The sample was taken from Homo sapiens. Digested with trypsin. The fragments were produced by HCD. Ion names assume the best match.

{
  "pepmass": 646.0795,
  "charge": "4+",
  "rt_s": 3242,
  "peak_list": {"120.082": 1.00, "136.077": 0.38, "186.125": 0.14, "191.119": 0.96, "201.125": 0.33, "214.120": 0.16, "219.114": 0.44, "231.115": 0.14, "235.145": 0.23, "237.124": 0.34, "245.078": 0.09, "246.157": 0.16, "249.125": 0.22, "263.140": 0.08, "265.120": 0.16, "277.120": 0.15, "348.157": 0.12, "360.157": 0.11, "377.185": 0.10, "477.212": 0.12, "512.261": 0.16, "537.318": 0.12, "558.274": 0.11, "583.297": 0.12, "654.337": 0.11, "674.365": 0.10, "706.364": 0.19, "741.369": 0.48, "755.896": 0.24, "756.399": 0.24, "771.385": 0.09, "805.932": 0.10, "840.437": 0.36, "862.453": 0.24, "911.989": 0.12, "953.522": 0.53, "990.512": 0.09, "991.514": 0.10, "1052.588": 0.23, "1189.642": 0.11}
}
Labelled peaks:
m/z 120.082: imm. F
m/z 136.077: imm. Y
m/z 186.125: int. VN-28
m/z 191.119: a2
m/z 214.120: int. VN
m/z 219.114: b2
m/z 231.115: int. FT-18
m/z 235.145: int. YV-28
m/z 237.124: int. TY-28
m/z 246.157: y2
m/z 249.125: int. FT
m/z 263.140: int. YV
m/z 265.120: int. TY
m/z 277.120: int. FE
m/z 348.157: b3
m/z 377.185: int. YVN
m/z 477.212: b4-18
m/z 512.261: y4
m/z 583.297: y5
m/z 654.337: y6
m/z 674.365: y13^2
m/z 741.369: y7
m/z 755.896: y14^2
m/z 756.399: y14^2+i
m/z 840.437: y8
m/z 862.453: y16^2
m/z 911.989: y17^2
m/z 953.522: y9
m/z 1052.588: y10
m/z 1189.642: y11
Sequence: AFEFTYVNVYGTHVLVSAAHEAR [very strong]
Monoisotopic mass: 2580.2761 Da
Precursor error: +4.9 ppm
Backbone bonds with an ion: 15 of 22
Protein: dTDP-D-glucose 4,6-dehydratase (TGDS, O95455)
Protein positions: 111-133
Species: Homo sapiens
Neutral mass: 2580.289 Da
Residues the ladder does not order: A1-F2, F4-Y6, N8-V9, G11-T12, H20-E21, A22-R23